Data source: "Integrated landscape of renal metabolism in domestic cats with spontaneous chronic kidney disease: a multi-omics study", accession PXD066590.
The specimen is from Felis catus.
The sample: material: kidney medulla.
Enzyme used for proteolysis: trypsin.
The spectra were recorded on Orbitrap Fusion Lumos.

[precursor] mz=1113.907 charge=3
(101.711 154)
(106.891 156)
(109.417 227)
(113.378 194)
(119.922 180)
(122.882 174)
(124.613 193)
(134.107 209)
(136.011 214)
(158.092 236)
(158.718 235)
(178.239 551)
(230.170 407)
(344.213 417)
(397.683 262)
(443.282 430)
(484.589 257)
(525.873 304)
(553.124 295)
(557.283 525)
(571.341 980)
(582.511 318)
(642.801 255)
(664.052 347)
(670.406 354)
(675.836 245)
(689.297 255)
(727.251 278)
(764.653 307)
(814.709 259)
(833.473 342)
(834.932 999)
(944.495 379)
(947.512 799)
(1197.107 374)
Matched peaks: 944.495 y8+; 834.932 y14++; 1197.107 y21++; 344.213 b1+; 443.282 b2+; 571.341 b3+; 670.406 b4+; 833.473 b5+; 947.512 b6+; 158.092 y1-NH3+; 557.283 int. DVRW; 230.170 whole tag
Peptide: (+229.16)-NVQVYNPTPNSLDVRWDPAPGPVQQYR
Certainty: 0.90
Other possibilities: none found
Molecular formula: C147[13C]4H228N41[15N]O44
Calculated monoisotopic mass: 3338.6999 Da
Bond coverage: 8 of 26
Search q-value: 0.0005
Taxon: Felis catus
Stretches of unproven order: P7-D13, V14-A19, P20-R27